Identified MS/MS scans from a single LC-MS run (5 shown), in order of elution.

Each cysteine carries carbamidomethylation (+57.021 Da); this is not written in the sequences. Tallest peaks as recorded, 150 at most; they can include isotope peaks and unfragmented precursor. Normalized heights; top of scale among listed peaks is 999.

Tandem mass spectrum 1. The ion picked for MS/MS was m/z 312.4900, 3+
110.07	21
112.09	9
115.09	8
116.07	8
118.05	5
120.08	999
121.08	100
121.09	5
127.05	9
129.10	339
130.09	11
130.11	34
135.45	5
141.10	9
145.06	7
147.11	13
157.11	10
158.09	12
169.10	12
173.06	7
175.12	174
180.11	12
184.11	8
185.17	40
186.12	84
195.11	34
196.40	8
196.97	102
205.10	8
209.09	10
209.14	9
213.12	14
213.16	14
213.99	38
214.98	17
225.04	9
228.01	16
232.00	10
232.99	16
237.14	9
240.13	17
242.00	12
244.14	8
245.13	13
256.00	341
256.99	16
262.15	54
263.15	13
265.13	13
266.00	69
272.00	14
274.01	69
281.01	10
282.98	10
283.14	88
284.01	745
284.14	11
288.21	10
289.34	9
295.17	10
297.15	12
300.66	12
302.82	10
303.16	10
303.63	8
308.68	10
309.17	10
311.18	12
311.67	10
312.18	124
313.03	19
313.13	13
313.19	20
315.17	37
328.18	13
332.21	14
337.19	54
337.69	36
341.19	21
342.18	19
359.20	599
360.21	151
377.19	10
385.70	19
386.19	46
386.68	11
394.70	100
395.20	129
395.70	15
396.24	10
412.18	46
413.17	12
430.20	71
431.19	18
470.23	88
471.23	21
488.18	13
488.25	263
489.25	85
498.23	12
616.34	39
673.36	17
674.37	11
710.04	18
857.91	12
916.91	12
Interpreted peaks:
- y1, 175.12
- y2, 262.15
- y3, 359.20
- y3^2, 180.11
- y4, 488.25
- y5, 616.34
- y5^2, 308.68
- y6, 673.36
- y6^2, 337.19
- y7^2, 394.70
- y1-H2O, 157.11
- y1-NH3, 158.09
- y2-H2O, 244.14
- y2-NH3, 245.13
- y3-H2O, 341.19
- y3-NH3, 342.18
- y4-H2O, 470.23
- y6-H2O^2, 328.18
- y7-H2O^2, 385.70
- internal-N[+0.9840]G-CO, 145.06
- internal-N[+0.9840]G, 173.06
- internal-GK, 186.12
- internal-GKE-H2O, 297.15
- internal-GKE, 315.17
- internal-N[+0.9840]GKE, 430.20
- imm R-NH3, 112.09
- imm F, 120.08
- imm F 13C, 121.08
- y2 13C, 263.15
- y6^2 13C, 337.69
- y3 13C, 360.21
- internal-N[+0.9840]GKE 13C, 431.19
- y4-H2O 13C, 471.23
- y4 13C, 489.25
- y6 13C, 674.37
Peptide: FN[+0.9840]GKEPSR - confident
Calculated mass: 934.4508 Da

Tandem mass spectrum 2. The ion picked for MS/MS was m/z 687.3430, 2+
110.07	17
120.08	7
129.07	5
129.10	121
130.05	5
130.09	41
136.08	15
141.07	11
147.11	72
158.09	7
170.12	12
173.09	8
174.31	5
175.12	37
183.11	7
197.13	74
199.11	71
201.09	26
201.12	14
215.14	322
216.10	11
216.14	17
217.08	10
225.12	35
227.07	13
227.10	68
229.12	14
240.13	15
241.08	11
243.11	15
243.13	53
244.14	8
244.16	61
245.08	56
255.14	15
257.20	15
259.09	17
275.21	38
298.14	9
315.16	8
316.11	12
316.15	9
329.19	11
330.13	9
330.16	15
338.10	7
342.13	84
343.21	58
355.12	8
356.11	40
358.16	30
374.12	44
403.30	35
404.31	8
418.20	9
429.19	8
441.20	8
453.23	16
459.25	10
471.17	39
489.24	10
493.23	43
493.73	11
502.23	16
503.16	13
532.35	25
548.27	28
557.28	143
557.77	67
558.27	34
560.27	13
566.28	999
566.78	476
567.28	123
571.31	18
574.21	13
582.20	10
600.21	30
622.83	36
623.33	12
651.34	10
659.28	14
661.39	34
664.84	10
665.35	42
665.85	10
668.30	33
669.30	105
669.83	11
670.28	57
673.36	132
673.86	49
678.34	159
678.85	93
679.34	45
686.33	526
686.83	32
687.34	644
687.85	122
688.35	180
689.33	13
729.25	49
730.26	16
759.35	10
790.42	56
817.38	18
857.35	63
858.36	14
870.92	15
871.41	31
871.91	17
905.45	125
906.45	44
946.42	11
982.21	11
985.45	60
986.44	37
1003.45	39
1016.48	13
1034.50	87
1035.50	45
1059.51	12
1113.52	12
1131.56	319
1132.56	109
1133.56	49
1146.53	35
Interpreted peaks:
- y1, 147.11
- y2, 275.21
- y3, 403.30
- y4, 532.35
- y5, 661.39
- y6, 790.42
- y7, 905.45
- y7^2, 453.23
- y8, 1034.50
- y9, 1131.56
- y9^2, 566.28
- y10^2, 622.83
- b2, 243.13
- y1-H2O, 129.10
- y1-NH3, 130.09
- y2-H2O, 257.20
- y8-H2O, 1016.48
- y9-H2O, 1113.52
- y9-H2O^2, 557.28
- b2-H2O, 225.12
- a2, 215.14
- p-H2O^2, 678.34
- p^2, 687.34
- internal-PE-CO, 199.11
- internal-ED-CO, 217.08
- internal-ED-H2O, 227.07
- internal-PE, 227.10
- internal-EE-H2O, 241.08
- internal-ED, 245.08
- internal-EE, 259.09
- internal-PED, 342.13
- internal-EDE-H2O, 356.11
- internal-EDE, 374.12
- internal-PEDE, 471.17
- internal-EDEE, 503.16
- internal-PEDEE, 600.21
- a2 13C, 216.14
- b2 13C, 244.14
- y3 13C, 404.31
- y9-H2O^2 13C, 557.77
- y9-H2O^2 13C2, 558.27
- y9^2 13C, 566.78
- y9^2 13C2, 567.28
- y10^2 13C, 623.33
- p-H2O^2 13C, 678.85
- y7 13C, 906.45
- y8 13C, 1035.50
- y9 13C, 1132.56
- y9 13C2, 1133.56
Peptide: ELPEDEEEKKK - confident
Calculated mass: 1372.6722 Da

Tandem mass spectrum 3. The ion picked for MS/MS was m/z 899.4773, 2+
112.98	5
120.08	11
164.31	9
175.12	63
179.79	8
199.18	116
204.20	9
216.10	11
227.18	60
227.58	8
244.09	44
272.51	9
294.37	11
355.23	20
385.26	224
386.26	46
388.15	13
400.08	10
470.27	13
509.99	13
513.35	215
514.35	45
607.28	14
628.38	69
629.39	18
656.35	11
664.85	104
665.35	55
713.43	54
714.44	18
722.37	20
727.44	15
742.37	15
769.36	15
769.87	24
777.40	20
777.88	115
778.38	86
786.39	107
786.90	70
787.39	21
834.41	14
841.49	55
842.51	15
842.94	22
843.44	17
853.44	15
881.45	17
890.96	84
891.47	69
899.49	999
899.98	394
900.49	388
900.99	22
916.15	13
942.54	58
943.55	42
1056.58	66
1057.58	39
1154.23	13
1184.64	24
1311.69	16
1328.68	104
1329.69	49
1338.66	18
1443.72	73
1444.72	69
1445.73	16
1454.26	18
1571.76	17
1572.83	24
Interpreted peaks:
- y1, 175.12
- y3, 385.26
- y4, 513.35
- y5, 628.38
- y6, 727.44
- y7, 841.49
- y8, 942.54
- y9, 1056.58
- y10, 1184.64
- y12, 1328.68
- y12^2, 664.85
- y13, 1443.72
- y13^2, 722.37
- y14, 1571.76
- y14^2, 786.39
- y15^2, 842.94
- b2, 227.18
- b3, 355.23
- b4, 470.27
- b7, 742.37
- y12-NH3^2, 656.35
- y14-H2O^2, 777.40
- y14-NH3^2, 777.88
- y15-NH3^2, 834.41
- a2, 199.18
- p-NH3^2, 890.96
- internal-SQ, 216.10
- internal-QD, 244.09
- y3 13C, 386.26
- y4 13C, 514.35
- y5 13C, 629.39
- y12^2 13C, 665.35
- y14-NH3^2 13C, 778.38
- y14^2 13C, 786.90
- y14^2 13C2, 787.39
- y15^2 13C, 843.44
- p-NH3^2 13C, 891.47
- y8 13C, 943.55
- y9 13C, 1057.58
- y12 13C, 1329.69
- y13 13C, 1444.72
- y13 13C2, 1445.73
Peptide: LIQDGSQNTNVDKPLR - confident
Calculated mass: 1796.9381 Da

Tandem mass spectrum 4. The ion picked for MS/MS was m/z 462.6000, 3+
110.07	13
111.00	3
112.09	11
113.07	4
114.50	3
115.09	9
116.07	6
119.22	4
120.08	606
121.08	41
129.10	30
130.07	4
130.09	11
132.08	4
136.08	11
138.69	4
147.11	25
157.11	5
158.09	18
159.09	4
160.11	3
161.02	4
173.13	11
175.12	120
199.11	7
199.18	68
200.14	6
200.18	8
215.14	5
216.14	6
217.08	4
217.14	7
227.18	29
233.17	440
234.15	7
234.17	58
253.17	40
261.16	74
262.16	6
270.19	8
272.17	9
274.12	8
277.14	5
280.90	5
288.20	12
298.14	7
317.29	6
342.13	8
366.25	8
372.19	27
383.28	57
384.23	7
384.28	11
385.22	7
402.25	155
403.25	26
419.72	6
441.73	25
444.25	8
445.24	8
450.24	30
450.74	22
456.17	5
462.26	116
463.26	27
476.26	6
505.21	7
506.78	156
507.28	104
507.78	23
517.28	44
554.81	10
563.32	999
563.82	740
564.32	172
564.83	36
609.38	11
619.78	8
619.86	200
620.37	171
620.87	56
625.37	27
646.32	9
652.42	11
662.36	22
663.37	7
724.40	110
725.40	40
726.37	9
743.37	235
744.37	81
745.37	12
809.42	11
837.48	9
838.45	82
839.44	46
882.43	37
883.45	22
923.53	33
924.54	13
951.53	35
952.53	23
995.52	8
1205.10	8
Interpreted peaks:
- y1, 175.12
- y2, 288.20
- y3, 402.25
- y4, 517.28
- y5, 646.32
- y6, 743.37
- y6^2, 372.19
- y7^2, 450.24
- y8^2, 506.78
- y9^2, 563.32
- y10^2, 619.86
- b2, 261.16
- y1-H2O, 157.11
- y1-NH3, 158.09
- y2-H2O, 270.19
- y3-NH3, 385.22
- y7-NH3^2, 441.73
- y8-NH3, 995.52
- y9-NH3^2, 554.81
- a2, 233.17
- internal-IL-CO, 199.18
- internal-IL, 227.18
- internal-PED, 342.13
- internal-LLR, 383.28
- internal-PEDN, 456.17
- imm R-NH3, 112.09
- imm F, 120.08
- imm F 13C, 121.08
- internal-IL-CO 13C, 200.18
- a2 13C, 234.17
- b2 13C, 262.16
- internal-LLR 13C, 384.28
- y3 13C, 403.25
- y7^2 13C, 450.74
- y8^2 13C, 507.28
- y8^2 13C2, 507.78
- y9^2 13C, 563.82
- y9^2 13C2, 564.32
- y9^2 13C3, 564.83
- y10^2 13C, 620.37
- y10^2 13C2, 620.87
- y6 13C, 744.37
- y6 13C2, 745.37
Peptide: FILLRPEDNIR - confident
Calculated mass: 1384.7827 Da

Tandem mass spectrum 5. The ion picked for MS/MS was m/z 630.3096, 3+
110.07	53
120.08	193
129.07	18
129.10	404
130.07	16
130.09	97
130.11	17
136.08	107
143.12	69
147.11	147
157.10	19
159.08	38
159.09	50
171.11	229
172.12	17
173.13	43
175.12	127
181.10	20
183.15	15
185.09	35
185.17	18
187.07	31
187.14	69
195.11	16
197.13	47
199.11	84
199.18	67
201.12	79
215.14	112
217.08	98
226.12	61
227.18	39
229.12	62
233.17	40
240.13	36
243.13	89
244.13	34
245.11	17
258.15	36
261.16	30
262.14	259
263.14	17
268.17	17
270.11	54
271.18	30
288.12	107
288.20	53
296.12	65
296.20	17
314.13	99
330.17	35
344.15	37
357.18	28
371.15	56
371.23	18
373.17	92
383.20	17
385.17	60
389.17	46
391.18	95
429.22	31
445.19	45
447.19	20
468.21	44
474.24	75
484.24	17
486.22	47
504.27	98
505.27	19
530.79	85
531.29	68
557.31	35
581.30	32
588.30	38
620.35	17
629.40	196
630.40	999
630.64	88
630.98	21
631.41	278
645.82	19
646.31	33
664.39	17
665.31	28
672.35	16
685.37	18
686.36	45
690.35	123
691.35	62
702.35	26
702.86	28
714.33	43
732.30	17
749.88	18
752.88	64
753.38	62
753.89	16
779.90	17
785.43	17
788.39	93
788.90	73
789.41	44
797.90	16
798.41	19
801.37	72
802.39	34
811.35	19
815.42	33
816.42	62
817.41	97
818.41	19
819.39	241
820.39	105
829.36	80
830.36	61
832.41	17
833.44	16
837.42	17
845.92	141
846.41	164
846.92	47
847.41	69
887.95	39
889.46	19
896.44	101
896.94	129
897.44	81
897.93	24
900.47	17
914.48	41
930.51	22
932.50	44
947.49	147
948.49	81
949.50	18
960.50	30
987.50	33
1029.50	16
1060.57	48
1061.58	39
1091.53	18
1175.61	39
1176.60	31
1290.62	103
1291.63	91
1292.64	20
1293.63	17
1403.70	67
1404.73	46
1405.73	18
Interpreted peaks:
- y1, 147.11
- y2, 262.14
- y3, 391.18
- y4, 504.27
- y5, 690.35
- y6, 819.39
- y7, 947.49
- y7^2, 474.24
- y8, 1060.57
- y8^2, 530.79
- y9, 1175.61
- y9^2, 588.30
- y10, 1290.62
- y10^2, 645.82
- y11, 1403.70
- y11^2, 702.35
- y12^2, 752.88
- y13^2, 788.39
- y14^2, 845.92
- y15^2, 896.44
- b2, 199.11
- b3, 314.13
- b4, 385.17
- b5, 486.22
- b7, 714.33
- b8, 829.36
- b13^2, 749.88
- y1-H2O, 129.10
- y1-NH3, 130.09
- y2-H2O, 244.13
- y2-NH3, 245.11
- y3-H2O, 373.17
- y6-H2O, 801.37
- y13-NH3^2, 779.90
- b2-H2O, 181.10
- b3-H2O, 296.12
- b5-H2O, 468.21
- b6-H2O, 581.30
- b8-H2O, 811.35
- a2, 171.11
- a4, 357.18
- internal-DA-CO, 159.08
- internal-DA, 187.07
- internal-TL-CO, 187.14
- internal-TL-H2O, 197.13
- internal-LD-CO, 201.12
- internal-TL, 215.14
- internal-TD, 217.08
- internal-LD, 229.12
- internal-KE-H2O, 240.13
- internal-LE, 243.13
- internal-KE, 258.15
- internal-TDA-H2O, 270.11
- internal-TDA, 288.12
- internal-TLD, 330.17
- internal-LDD, 344.15
- internal-IKE, 371.23
- internal-TDAT, 389.17
- internal-TLDD, 445.19
- internal-IKEW, 557.31
- imm W, 159.09
- y1-H2O 13C, 130.11
- a2 13C, 172.12
- y2 13C, 263.14
- y4 13C, 505.27
- y5 13C, 691.35
- y6 13C, 820.39
- b8 13C, 830.36
- y14^2 13C, 846.41
- y14^2 13C2, 846.92
- y15^2 13C, 896.94
- y15^2 13C2, 897.44
- y15^2 13C3, 897.93
- y7 13C, 948.49
- y7 13C2, 949.50
- y8 13C, 1061.58
- y10 13C, 1291.63
- y10 13C2, 1292.64
Peptide: PTDATLDDIKEWLEDK - confident
Calculated mass: 1887.9102 Da

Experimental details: Organism of origin: Homo sapiens. The method of fragmentation was HCD.